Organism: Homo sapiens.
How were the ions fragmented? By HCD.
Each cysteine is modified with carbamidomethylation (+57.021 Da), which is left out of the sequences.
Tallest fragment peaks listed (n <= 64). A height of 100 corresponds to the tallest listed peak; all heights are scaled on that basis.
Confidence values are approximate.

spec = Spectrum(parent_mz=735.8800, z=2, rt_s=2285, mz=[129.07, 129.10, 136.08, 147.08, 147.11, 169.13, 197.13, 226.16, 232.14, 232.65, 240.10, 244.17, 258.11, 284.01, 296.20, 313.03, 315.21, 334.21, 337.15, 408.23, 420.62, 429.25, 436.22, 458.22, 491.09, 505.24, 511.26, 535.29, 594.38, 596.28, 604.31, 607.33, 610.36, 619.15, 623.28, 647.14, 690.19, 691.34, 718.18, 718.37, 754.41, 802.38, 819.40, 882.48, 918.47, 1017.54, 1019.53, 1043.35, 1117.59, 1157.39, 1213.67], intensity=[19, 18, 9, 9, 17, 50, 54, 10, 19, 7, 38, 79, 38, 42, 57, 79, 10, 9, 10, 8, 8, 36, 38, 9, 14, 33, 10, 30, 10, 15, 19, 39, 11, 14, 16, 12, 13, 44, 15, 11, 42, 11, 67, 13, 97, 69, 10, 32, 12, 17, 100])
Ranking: {"EQPVVVQSVGTDGR": "90%"}
Modified residues: none; Theoretical neutral mass: 1469.7474 Da; Explained intensity: 57%; Source protein: Large ribosomal subunit protein mL37 (MRPL37, Q9BZE1); Location: 337-350; Residues whose order the peaks leave open: E1-Q2, P3-V4, G10-D12, G13-R14
Matched peaks: y2 232.14 | y5 505.24 | y6 604.31 | y7 691.34 | y8 819.40 | y9 918.47 | y10 1017.54 | y12 1213.67 | y12²⁺ 607.33 | b2 258.11 | y8-NH3 802.38 | b2-H2O 240.10 | b3-H2O 337.15 | b4-H2O 436.22 | b5-H2O 535.29 | internal-PV-CO 169.13 | internal-PV 197.13 | internal-PVV 296.20 | internal-PVVVQS 610.36